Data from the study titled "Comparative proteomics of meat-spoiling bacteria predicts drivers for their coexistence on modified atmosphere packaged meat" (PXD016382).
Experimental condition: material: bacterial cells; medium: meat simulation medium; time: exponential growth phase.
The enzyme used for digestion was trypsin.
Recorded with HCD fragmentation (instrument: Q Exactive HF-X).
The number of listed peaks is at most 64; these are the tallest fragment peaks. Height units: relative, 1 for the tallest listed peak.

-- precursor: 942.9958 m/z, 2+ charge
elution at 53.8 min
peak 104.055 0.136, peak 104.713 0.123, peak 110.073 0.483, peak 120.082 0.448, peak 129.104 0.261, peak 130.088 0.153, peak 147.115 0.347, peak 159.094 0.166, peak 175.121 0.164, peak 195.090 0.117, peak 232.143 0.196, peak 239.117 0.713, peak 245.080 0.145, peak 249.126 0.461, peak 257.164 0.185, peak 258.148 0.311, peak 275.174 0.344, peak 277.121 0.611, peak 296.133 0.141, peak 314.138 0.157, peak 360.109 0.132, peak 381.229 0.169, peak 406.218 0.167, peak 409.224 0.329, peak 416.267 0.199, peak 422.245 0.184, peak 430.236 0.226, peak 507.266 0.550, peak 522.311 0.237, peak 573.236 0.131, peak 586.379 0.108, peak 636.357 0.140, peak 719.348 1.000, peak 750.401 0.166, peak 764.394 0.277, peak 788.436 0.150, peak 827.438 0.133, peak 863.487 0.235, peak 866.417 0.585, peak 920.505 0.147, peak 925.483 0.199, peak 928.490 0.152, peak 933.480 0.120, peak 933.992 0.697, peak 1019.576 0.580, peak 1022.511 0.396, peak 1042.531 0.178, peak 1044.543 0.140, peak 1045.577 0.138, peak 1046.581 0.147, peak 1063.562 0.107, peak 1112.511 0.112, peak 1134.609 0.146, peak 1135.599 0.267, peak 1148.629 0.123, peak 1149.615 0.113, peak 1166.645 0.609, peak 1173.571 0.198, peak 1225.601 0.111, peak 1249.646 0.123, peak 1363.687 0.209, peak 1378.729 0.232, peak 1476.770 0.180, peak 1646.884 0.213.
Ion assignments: immonium M 104.055; immonium H 110.073; immonium F 120.082; y(1)-H2O 129.104; y(1)-NH3 130.088; y(1) 147.115; b(2) 239.117; y(2)-H2O 257.164; y(2)-NH3 258.148; y(2) 275.174; internal-PDT 314.138; a(4) 381.229; y(3) 406.218; b(4) 409.224; y(4) 507.266; b(5) 522.311; b(6) 636.357; y(6) 719.348; b(7) 750.401; b(8) 863.487; y(7) 866.417; b(9) 920.505; precursor-H2O²⁺ 933.992; b(10) 1019.576; y(9) 1022.511; y(10) 1135.599; b(11)-H2O 1148.629; b(11)-NH3 1149.615; b(11) 1166.645; y(11) 1249.646; y(12) 1363.687; b(13) 1378.729; y(13) 1476.770; y(15) 1646.884
Leading candidate: HTGILNNLGVFPDTMQK (0.99)
Formula: C83H133N23O25S; Share of listed intensity explained: 67%; Observed mass: 1883.977 Da; Stretches of unproven order: H1-T2, G3-I4, P12-D13
Likely co-fragmented peptide: DDEWGM[+15.9949]AQFSDGIALGR/2 at m/z 942.43, with y(1) 175.121; y(2) 232.143; b(3) 360.109; y(4) 416.267; y(6) 586.379; y(8) 788.436; y(10) 1063.562; y(11) 1134.609